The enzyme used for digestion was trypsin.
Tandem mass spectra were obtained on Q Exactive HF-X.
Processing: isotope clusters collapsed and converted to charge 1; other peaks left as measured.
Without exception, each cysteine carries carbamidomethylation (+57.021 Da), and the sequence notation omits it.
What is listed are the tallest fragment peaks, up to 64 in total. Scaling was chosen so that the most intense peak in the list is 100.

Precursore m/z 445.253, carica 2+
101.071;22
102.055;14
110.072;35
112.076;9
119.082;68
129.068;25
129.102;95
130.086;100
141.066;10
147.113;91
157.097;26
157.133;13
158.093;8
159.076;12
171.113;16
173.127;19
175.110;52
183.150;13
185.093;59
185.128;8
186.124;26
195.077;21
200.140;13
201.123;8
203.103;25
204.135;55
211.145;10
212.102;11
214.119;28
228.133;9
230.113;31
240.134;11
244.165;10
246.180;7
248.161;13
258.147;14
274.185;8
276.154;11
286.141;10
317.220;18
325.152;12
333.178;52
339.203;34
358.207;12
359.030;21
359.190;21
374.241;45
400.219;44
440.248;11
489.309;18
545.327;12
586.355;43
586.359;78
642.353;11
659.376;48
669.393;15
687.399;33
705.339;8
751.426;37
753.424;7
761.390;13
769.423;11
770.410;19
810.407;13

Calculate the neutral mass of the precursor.
The calculation (m/z − 1.00728) × 2 returns 888.491 Da.

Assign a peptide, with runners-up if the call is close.
TTTPLQTK
Chance of being right: 0.98

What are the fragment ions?
101.071: imm. Q
129.102: y1-H2O
130.086: y1-NH3
147.113: y1
175.110: a2
185.093: b2-H2O
203.103: b2
248.161: y2
276.154: a3
286.141: b3-H2O
339.203: internal PLQ
358.207: y3-H2O
359.190: y3-NH3
440.248: internal TPLQ
489.309: y4
586.355: y5
642.353: b6
669.393: y6-H2O
687.399: y6

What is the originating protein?
Methionine--tRNA ligase, cytoplasmic (Mars1, D3Z941), residues 359 to 366.